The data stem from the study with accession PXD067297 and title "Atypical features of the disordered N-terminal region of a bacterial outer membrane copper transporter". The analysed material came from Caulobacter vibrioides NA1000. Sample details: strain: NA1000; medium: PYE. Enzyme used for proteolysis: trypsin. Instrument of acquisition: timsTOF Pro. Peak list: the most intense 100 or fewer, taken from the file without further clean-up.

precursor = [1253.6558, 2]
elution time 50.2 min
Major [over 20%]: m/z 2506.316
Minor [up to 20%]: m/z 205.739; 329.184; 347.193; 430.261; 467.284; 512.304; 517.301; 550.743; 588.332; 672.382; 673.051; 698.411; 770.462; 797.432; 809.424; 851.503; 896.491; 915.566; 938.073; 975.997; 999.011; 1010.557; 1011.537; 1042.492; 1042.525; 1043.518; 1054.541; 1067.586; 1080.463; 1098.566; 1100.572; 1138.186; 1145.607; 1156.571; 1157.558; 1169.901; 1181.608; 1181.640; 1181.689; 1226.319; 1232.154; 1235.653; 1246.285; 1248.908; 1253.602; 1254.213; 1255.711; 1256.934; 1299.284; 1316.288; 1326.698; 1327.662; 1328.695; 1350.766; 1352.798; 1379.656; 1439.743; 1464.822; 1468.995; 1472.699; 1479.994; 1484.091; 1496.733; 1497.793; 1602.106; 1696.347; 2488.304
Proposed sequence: VGELIGEVVNGLAVNGPEGNAAVEAK (prob. 0.90)
Error: -4.2 ppm | Matched intensity: 73% | Protein match: Serine hydroxymethyltransferase (glyA, Q9A8J6) | Position in protein: 388-413 | Observed mass: 2505.297 Da
Peak labels: 347.193 y3, 517.301 y5, 588.332 y6, 1042.525 y11, 1156.571 y12, 1326.698 y14, 1439.743 y15, 1054.541 y22^2+, 512.304 b5, 797.432 b8, 1010.557 b10, 1067.586 b11, 1350.766 b14, 1464.822 b15, 329.184 y3-18, 2506.316 parent